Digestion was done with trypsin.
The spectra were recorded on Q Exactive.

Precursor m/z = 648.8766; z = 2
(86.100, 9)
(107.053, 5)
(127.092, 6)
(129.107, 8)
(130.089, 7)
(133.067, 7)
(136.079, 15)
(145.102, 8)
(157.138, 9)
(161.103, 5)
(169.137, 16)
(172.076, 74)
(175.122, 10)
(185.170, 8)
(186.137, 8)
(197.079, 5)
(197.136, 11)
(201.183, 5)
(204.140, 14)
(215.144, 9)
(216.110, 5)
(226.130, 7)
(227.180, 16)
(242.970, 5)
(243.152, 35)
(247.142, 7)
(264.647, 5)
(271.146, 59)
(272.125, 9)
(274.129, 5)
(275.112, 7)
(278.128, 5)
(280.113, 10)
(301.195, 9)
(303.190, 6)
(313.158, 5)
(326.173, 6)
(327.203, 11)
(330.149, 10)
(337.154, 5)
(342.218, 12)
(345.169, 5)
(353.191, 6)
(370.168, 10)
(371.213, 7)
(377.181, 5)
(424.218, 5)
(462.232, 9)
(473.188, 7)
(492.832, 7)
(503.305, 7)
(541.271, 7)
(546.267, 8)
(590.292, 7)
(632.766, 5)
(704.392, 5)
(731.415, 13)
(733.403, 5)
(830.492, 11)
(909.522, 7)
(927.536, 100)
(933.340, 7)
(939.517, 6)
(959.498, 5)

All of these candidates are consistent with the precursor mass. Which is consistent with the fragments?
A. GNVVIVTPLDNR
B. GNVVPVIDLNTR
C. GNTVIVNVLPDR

Candidate B: GNVVPVIDLNTR.

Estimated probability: 99%
Fragment assignments:
86.100 → Imm-L/I
169.137 → internal VP-CO
172.076 → b2
175.122 → y1
197.136 → internal VP
243.152 → a3
271.146 → b3
353.191 → b4-NH3
503.305 → y4
731.415 → y6
830.492 → y7
909.522 → y8-H2O
927.536 → y8